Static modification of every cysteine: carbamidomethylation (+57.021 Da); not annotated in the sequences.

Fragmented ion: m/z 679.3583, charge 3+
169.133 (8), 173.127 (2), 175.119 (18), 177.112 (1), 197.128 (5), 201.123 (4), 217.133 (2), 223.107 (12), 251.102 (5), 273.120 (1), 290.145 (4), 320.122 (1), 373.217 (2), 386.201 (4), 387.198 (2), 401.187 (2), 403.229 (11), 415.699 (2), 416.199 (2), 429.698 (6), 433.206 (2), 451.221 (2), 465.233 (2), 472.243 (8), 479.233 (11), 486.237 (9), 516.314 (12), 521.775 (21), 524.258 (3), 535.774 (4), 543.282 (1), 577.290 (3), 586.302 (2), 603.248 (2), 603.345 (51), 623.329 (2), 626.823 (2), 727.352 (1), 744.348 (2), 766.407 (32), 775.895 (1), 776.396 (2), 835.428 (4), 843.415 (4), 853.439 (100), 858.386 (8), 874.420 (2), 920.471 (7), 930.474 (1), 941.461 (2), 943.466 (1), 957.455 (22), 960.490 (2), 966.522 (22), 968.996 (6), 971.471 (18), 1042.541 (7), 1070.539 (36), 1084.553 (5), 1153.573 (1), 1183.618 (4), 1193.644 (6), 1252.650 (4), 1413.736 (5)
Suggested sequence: VPFAAHGYGGLISYSILDR [secure]
Molecular formula: C95H142N24O26
Calculated mass: 2035.0527 Da
Cleavages seen: 14 of 18
From protein: Cation-transporting ATPase (NEZAVI_LOCUS261, A0A9P0H1E2)
Residues: 1114-1132
Protein's organism: Nezara viridula
Measured neutral mass: 2035.053 Da
Fragment assignments: 175.119 is y1 +R; 290.145 is y2 +D; 403.229 is y3 +L; 516.314 is y4 +I; 603.345 is y5 +S; 766.407 is y6 +Y; 853.439 is y7 +S; 966.522 is y8 +I; 1193.644 is y11 +GGL; 1413.736 is y13 +GY; 775.895 is y14²⁺ +H; 920.471 is y17²⁺ +FAA; 968.996 is y18²⁺ +P; 197.128 is b2 +VP; 623.329 is b6; 843.415 is b8 +GY; 957.455 is b10 +GG; 479.233 is b10²⁺; 1070.539 is b11 +L; 535.774 is b11²⁺; 1183.618 is b12 +I; 273.120 is y2-NH3; 386.201 is y3-NH3; 835.428 is y7-H2O; 960.490 is y18-NH3²⁺; 1252.650 is b13-H2O; 626.823 is b13-H2O²⁺; 169.133 is a2; 1042.541 is a11; 173.127 is internal IS-CO; 201.123 is internal IS; 223.107 is internal SY-CO; 251.102 is internal SY; 451.221 is internal ISYS; 524.258 is internal PFAAH; 776.396 is y14²⁺+i

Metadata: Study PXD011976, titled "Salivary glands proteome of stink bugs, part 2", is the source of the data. The analysed material came from Nezara viridula. Enzyme: trypsin. Data were collected on Q Exactive Plus.